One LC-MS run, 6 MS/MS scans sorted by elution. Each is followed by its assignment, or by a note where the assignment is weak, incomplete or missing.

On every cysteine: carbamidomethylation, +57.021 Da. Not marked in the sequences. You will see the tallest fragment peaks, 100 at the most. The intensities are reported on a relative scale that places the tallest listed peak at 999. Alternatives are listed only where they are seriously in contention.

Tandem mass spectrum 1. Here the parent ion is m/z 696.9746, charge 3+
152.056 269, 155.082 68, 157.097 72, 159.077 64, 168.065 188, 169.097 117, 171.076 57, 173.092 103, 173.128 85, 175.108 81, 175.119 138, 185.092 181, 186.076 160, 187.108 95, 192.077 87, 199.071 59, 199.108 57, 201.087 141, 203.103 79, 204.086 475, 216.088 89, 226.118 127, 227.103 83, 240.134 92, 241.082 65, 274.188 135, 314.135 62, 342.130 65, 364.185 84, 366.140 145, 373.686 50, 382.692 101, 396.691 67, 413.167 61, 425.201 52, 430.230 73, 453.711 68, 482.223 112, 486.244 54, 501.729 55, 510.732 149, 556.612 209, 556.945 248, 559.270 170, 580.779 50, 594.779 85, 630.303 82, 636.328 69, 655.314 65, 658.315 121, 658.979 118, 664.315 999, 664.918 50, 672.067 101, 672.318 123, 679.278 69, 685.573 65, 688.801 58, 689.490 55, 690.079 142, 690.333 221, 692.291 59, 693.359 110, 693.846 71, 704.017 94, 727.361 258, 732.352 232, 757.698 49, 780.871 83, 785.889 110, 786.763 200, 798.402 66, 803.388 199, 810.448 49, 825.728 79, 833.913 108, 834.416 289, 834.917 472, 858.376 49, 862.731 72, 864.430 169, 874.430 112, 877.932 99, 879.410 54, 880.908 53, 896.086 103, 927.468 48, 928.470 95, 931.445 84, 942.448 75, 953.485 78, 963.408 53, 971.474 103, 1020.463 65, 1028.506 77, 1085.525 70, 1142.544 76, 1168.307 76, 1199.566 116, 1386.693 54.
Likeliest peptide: TGSRPS[+79.9663]SHGGGGPAAAEEEVR
Estimated confidence: long shot
Not ruled out: TGSRPSS[+79.9663]HGGGGPAAAEEEVR - long shot; TGS[+79.9663]RPSSHGGGGPAAAEEEVR - long shot
These differ only in where the modification sits.
Measured neutral mass: 2087.902 Da
Peak identities for the leading candidate: y1 175.119, y2 274.188, y6 732.352, y7 803.388, y8 874.430, y9 971.474, y9^2 486.244, y10 1028.506, y11 1085.525, y12 1142.544, y13 1199.566, b2 159.077, b7-H3PO4 655.314, b8-H3PO4^2 396.691, b9-H3PO4^2 425.201, b10-H3PO4^2 453.711, b11-H3PO4^2 482.223, b12-H3PO4 1020.463, b12-H3PO4^2 510.732, b14-H3PO4^2 594.779, b15-H3PO4^2 630.303, precursor-H3PO4^3 664.315, int(GPA) 226.118, int(PAA) 240.134

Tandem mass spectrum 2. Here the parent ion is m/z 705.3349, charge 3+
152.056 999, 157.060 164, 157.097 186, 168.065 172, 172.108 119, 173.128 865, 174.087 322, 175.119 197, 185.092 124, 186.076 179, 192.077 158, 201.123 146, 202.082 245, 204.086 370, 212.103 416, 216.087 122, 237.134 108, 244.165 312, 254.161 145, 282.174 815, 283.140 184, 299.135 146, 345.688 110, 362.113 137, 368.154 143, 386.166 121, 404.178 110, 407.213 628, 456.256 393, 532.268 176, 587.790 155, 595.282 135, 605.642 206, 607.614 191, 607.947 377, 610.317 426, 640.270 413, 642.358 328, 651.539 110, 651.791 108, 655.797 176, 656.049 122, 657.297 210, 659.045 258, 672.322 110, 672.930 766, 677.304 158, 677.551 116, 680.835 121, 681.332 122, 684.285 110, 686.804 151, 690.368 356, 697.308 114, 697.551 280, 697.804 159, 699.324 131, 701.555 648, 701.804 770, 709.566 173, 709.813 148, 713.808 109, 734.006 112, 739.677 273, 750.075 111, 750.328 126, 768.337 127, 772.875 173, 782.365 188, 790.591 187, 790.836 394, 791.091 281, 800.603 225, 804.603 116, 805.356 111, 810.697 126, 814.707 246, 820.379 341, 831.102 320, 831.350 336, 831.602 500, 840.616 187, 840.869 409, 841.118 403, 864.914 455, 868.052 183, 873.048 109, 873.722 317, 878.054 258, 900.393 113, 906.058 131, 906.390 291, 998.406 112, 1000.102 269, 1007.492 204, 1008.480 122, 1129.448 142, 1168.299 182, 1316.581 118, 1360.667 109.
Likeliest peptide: PNSSPSPSPGQASETPHPRPS
Estimated confidence: very likely
Elemental formula: C88H136N28O33; Bonds covered: 8 of 20; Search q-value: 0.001; Measured neutral mass: 2112.983 Da
Peak identities: y4 456.256, y6 690.368, y6^2 345.688, y9 1007.492, y13 1360.667, y13^2 680.835, y15^2 772.875, y17^2 864.914, b2 212.103, b3 299.135, b4 386.166, y2-H2O 185.092, y11-NH3^2 595.282, y13-NH3^2 672.322, b4-H2O 368.154, precursor-H2O^3 699.324, y13^2 M+1 681.332

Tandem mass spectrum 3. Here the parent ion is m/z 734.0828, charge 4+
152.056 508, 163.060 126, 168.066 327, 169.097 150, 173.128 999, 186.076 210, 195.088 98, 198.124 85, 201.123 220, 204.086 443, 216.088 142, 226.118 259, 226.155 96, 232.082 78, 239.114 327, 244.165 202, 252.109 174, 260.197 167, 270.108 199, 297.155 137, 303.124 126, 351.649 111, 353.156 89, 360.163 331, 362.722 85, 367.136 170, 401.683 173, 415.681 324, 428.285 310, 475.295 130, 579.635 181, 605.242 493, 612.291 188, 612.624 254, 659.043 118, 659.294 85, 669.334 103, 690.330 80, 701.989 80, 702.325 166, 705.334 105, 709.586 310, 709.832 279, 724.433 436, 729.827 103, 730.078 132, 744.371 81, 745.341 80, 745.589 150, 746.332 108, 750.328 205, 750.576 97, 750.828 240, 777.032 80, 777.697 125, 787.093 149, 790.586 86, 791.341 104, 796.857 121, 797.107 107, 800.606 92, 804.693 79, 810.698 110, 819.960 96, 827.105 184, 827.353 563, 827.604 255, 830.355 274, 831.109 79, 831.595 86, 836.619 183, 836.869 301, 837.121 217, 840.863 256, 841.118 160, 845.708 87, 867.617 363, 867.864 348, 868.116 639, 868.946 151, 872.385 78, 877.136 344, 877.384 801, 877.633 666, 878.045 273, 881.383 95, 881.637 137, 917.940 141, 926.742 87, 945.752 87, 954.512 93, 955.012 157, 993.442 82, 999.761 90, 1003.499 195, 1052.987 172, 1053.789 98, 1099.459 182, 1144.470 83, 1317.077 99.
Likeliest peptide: THNHDPQPGDPNSRPS[+79.9663]S[+79.9663]PKPAQPALK
Estimated confidence: toss-up
Not ruled out: THNHDPQPGDPNS[+79.9663]RPSS[+79.9663]PKPAQPALK - toss-up; THNHDPQPGDPNS[+79.9663]RPS[+79.9663]SPKPAQPALK - long shot
These differ only in where the modification sits.
Measured neutral mass: 2932.302 Da
Peak identities for the leading candidate: y2 260.197, y4 428.285, y7 724.433, y7^2 362.722, y9^2 475.295, y16^2 917.940, y16^3 612.291, y19^3 701.989, y21^3 777.032, b2 239.114, b3 353.156, b5 605.242, b5^2 303.124, b6^2 351.649, b7 830.355, b7^2 415.681, b10 1099.459, y16-H3PO4^2 868.946, y19-H3PO4^2 1003.499, precursor-H3PO4^4 709.586, precursor-NH3^4 729.827, int(PGD) 270.108, int(PAQ) 297.155, int(NHD) 367.136, y16^3 M+1 612.624, y19^3 M+1 702.325, precursor-H3PO4^4 M+1 709.832, precursor-NH3^4 M+1 730.078

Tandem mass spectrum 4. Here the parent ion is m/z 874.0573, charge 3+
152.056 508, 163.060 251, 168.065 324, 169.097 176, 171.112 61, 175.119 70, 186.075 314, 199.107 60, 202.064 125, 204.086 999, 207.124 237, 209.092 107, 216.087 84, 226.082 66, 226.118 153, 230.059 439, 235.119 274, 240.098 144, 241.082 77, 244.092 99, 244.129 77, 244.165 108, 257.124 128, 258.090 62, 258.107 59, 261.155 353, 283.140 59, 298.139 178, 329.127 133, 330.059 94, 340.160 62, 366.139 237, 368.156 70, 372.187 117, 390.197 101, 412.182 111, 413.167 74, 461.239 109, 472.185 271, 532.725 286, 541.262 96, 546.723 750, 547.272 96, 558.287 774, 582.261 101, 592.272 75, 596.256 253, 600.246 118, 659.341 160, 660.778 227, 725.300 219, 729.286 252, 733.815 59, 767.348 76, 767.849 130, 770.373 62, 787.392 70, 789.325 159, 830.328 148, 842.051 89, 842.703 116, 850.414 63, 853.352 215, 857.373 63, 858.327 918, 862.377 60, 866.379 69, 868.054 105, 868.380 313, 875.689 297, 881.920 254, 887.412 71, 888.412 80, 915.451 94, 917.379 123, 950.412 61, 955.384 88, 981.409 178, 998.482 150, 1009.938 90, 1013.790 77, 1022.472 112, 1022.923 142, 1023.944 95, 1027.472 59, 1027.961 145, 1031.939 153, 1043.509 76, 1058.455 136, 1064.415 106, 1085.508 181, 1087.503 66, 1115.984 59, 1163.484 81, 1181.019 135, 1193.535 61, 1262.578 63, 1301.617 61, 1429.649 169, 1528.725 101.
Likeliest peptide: M[+15.9949]QVD[-18.0106]QEEPHVEEQQQQTPAENK
Estimated confidence: likely
Not ruled out: M[+15.9949]QVDQE[-18.0106]EPHVEEQQQQTPAENK - long shot
These differ only in where the modification sits.
Measured neutral mass: 2619.150 Da
Peak identities for the leading candidate: y2 261.155, y3 390.197, y4 461.239, y5 558.287, y7 787.392, y8 915.451, y9 1043.509, y12 1429.649, y13 1528.725, y15^2 881.920, b4 472.185, b5 600.246, b6 729.286, b7 858.327, b8 955.384, b9^2 546.723, b10^2 596.256, b11^2 660.778, b12^2 725.300, b13^2 789.325, b14^2 853.352, b15^2 917.379, b16^2 981.409, b17^2 1031.939, b19^2 1115.984, y2-NH3 244.129, y3-H2O 372.187, y5-NH3 541.262, y7-NH3 770.373, b2-H2O 258.090, a7 830.328, precursor-H2O^3 868.054, precursor-NH3^3 868.380, int(PA) 169.097, int(TP-CO) 171.112, int(TP) 199.107, int(PH-CO) 207.124, int(D[-18.0106]Q) 226.082, int(PH) 235.119, int(QE-H2O) 240.098, int(EN) 244.092, int(QQ) 257.124, int(QE) 258.107, int(PAE) 298.139, int(PAEN) 412.182, int(PHVEE) 592.272

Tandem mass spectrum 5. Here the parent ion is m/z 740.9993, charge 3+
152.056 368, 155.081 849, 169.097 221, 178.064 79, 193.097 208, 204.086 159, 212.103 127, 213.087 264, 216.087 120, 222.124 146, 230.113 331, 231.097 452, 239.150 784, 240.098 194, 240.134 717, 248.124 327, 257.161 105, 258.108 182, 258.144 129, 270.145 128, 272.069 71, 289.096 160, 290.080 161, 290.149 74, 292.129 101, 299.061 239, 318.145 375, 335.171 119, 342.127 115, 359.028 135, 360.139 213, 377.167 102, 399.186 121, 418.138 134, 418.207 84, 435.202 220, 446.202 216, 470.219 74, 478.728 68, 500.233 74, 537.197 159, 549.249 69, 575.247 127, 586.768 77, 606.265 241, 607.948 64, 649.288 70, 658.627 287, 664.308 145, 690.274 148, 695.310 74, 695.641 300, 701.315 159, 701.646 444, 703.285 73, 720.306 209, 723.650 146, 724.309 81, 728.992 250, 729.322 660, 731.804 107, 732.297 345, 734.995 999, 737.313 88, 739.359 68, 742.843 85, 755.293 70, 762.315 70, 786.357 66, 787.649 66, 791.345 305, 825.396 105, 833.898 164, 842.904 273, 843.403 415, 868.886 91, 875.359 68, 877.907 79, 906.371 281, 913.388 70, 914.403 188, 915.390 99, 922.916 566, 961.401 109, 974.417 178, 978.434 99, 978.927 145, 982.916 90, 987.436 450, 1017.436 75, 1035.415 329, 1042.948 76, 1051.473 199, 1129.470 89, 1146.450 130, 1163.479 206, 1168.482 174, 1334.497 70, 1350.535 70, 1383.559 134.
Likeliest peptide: QKPATETSMNTASHSLCEQT
Estimated confidence: very likely
Elemental formula: C88H145N27O36S2; Bonds covered: 8 of 19; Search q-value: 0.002; Measured neutral mass: 2219.976 Da
Peak identities: y2 248.124, y3 377.167, y4 537.197, y6 737.313, y8 961.401, y18^2 982.916, b2 257.161, b14^2 742.843, b15^2 786.357, b16^2 842.904, b17^2 922.916, b18^2 987.436, b19^2 1051.473, y2-H2O 230.113, y2-NH3 231.097, y3-NH3 360.139, b2-H2O 239.150, b2-NH3 240.134, b3-NH3^2 169.097, b7-NH3 739.359, b9-H2O^2 478.728, b11-NH3^2 586.768, b16-H2O^2 833.898, b17-NH3^2 914.403, b18-H2O^2 978.434, b18-NH3^2 978.927, b19-NH3^2 1042.948, precursor-H2O^3 734.995, int(PAT) 270.145, int(PATE) 399.186, int(CEQ) 418.138, int(PATET) 500.233, b16^2 M+1 843.403

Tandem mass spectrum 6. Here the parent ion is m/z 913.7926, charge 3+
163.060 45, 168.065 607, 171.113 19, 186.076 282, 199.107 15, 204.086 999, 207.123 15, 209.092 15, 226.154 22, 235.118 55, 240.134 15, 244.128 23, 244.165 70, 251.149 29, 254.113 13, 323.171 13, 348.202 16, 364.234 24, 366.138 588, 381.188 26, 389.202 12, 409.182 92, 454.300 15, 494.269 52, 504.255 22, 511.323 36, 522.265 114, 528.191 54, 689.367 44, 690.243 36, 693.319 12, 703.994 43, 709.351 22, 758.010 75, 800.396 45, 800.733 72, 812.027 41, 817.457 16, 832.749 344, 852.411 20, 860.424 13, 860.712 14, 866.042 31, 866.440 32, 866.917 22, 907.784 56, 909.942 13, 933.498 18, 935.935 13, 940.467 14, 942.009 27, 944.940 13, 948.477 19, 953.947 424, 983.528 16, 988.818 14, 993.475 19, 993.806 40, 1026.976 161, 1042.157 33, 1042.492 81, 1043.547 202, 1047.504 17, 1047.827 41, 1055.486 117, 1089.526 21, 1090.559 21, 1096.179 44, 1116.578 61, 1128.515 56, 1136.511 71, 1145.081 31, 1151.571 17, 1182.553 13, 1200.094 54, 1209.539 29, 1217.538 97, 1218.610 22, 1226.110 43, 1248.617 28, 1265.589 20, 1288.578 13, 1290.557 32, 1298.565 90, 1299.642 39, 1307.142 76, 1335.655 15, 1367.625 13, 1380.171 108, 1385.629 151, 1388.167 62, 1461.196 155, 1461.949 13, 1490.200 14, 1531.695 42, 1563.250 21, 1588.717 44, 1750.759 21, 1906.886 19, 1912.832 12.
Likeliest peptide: AATPPPSTASAPAAVNSSASADKPLSNMK
Estimated confidence: likely
Measured neutral mass: 2738.356 Da
Peak identities: y6 689.367, y7 817.457, y10 1090.559, y12 1248.617, y13 1335.655, y24^2 1151.571, y25^2 1200.094, y26^3 832.749, b3 244.128, b4-H2O 323.171, precursor-H2O^3 907.784

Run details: Protease: trypsin. Frag. method: HCD.